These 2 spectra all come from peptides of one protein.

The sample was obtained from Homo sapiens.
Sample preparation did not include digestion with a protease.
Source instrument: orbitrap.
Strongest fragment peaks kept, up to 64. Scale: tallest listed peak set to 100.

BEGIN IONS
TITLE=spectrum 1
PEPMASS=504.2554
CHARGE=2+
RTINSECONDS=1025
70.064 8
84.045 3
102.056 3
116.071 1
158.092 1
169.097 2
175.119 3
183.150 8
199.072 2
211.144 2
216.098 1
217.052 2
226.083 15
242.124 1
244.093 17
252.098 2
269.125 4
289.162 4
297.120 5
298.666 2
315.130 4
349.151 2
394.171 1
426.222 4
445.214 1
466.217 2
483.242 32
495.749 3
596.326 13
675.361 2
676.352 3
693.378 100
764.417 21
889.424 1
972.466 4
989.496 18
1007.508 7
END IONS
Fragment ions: y1 +R at 175.119, y2 +N at 289.162, y3 +H at 426.222, y4 +G at 483.242, y4++ at 242.124, y5 +I at 596.326, y5++ at 298.666, y6 +P at 693.378, y7 +A at 764.417, b2 +EN at 244.093, b3 +A at 315.130, y1-NH3 at 158.092, y4-NH3 at 466.217, y6-NH3 at 676.352, b2-H2O at 226.083, b3-H2O at 297.120, b4-H2O at 394.171, a1 at 102.056, a2 at 216.098, precursor at 1007.508, AP internal at 169.097, PI-CO internal at 183.150, PI internal at 211.144, imm. P at 70.064, imm. E-H2O at 84.045
Suggested sequence: ENAPIGHNR [99%]

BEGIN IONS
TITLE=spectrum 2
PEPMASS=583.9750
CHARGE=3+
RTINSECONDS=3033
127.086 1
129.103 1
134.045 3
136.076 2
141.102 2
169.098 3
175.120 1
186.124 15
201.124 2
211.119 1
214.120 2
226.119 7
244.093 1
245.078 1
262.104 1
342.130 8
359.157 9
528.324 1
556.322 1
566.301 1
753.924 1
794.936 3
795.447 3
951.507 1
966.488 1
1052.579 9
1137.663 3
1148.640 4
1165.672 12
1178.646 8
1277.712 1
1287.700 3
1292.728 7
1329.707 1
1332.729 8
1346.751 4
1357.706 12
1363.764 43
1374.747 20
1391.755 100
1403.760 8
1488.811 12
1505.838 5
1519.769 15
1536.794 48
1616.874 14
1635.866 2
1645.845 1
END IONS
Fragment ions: y1 +D at 134.045, y2 +Q at 262.104, y3 +P at 359.157, y13 at 1536.794, y14 +V at 1635.866, b2 +NV at 214.120, b9 at 1052.579, b10 +L at 1165.672, b12 +PE at 1391.755, b13 +P at 1488.811, b14 +Q at 1616.874, y2-H2O at 244.093, y2-NH3 at 245.078, y3-NH3 at 342.130, y13-NH3 at 1519.769, b10-NH3 at 1148.640, a2 at 186.124, a10 at 1137.663, a12 at 1363.764, PQ internal at 226.119
Suggested sequence: NVARPMVQRLPEPQD [99%]

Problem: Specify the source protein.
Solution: 5,6-dihydroxyindole-2-carboxylic acid oxidase (TYRP1, P17643).

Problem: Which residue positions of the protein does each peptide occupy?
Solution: NVARPMVQRLPEPQD (318-332), ENAPIGHNR (428-436).

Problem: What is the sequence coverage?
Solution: They cover 4% of the protein, 24 of its 537 residues.